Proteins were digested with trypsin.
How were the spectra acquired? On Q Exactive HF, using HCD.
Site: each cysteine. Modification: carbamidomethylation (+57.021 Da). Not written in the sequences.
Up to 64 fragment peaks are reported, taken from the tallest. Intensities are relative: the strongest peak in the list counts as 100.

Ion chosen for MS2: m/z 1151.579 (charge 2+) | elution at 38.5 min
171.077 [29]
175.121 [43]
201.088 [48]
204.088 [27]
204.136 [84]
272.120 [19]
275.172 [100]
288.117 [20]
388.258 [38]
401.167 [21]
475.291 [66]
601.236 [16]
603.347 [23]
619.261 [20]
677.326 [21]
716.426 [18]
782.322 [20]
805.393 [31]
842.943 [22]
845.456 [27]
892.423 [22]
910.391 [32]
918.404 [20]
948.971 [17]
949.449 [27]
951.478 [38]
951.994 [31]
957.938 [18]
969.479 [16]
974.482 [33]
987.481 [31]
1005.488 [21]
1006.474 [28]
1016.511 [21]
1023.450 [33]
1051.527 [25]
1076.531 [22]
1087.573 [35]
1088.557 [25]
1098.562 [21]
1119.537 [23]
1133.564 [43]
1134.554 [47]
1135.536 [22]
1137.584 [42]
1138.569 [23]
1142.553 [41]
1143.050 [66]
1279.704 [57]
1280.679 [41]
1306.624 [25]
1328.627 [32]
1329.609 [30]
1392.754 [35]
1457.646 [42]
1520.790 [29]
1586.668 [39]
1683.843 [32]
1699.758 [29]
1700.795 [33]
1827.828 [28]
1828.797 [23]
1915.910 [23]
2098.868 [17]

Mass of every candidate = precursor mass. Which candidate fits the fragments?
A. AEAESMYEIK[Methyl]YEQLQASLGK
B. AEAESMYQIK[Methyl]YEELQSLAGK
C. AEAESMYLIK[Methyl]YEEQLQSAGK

Candidate B: AEAESMYQIK[Methyl]YEELQSLAGK. In terms of matched b and y ions, the counts are 12 for A, 20 for B and 9 for C.

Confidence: 0.90
Fragment annotation: 201.088 = b2+, 204.136 = y2+, 272.120 = b3+, 275.172 = y3+, 288.117 = AES internal, 388.258 = y4+, 401.167 = b4+, 475.291 = y5+, 601.236 = b6-H2O+, 603.347 = y6+, 716.426 = y7+, 951.478 = y16++, 957.938 = b16++, 1005.488 = b17-H2O++, 1023.450 = b9+, 1051.527 = y18++, 1137.584 = y10+, 1142.553 = p-H2O++, 1143.050 = p-NH3++, 1279.704 = y11+, 1328.627 = b11+, 1392.754 = y12+, 1457.646 = b12+, 1699.758 = b14+, 1827.828 = b15+